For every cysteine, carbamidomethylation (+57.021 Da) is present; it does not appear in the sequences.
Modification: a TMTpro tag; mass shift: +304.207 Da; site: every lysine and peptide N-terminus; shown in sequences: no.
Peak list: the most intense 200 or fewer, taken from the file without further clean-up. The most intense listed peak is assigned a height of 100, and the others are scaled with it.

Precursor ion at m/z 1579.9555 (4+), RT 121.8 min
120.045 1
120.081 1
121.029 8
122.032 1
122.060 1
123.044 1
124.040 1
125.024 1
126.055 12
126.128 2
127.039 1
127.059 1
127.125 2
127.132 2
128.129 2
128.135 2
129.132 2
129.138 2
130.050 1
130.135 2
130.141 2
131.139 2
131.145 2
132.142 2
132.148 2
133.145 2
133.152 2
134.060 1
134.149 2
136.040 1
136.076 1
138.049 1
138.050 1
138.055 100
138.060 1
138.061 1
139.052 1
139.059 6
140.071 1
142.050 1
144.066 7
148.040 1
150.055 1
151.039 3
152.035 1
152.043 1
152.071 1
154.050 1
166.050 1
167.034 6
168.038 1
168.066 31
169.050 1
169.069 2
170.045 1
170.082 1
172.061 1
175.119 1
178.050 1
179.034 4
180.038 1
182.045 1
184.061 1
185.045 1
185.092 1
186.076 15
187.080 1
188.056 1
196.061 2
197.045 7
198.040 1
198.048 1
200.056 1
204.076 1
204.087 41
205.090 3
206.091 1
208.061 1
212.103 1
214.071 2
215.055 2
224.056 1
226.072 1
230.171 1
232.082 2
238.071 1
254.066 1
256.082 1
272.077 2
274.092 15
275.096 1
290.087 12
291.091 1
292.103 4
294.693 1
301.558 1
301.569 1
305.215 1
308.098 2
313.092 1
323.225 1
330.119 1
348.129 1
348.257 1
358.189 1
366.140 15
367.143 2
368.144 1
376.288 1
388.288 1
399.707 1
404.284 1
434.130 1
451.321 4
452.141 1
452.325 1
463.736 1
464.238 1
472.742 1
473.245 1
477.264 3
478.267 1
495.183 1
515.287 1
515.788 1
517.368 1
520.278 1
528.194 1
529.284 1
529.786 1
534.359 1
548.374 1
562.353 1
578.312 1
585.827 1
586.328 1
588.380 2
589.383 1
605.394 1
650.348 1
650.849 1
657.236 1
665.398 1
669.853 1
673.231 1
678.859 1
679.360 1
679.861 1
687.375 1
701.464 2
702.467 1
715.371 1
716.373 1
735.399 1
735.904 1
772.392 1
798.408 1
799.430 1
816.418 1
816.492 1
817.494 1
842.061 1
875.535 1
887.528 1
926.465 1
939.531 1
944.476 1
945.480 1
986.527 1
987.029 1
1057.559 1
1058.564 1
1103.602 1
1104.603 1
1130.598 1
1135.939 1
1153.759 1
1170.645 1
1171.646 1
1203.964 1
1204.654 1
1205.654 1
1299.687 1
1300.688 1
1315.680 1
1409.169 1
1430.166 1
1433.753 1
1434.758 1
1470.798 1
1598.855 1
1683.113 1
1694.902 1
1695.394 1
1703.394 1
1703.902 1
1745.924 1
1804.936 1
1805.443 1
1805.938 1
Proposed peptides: no peptide assigned

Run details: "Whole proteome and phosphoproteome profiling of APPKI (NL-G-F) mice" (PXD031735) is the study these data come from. Source species: Mus musculus. Brains lysed, digested, labeled with 16 TMT tags and pooled; basic pH RP fractionation, 95% phosphopeptide enrichment and 5% whole proteome; nano-LC 2.5 h (proteome) or 4 h (phospho) gradient on Q Exactive HF. Sample details: material: brain. Proteolytic enzyme: trypsin. Mass spectrometer: Q Exactive HF. Fragmentation method: HCD.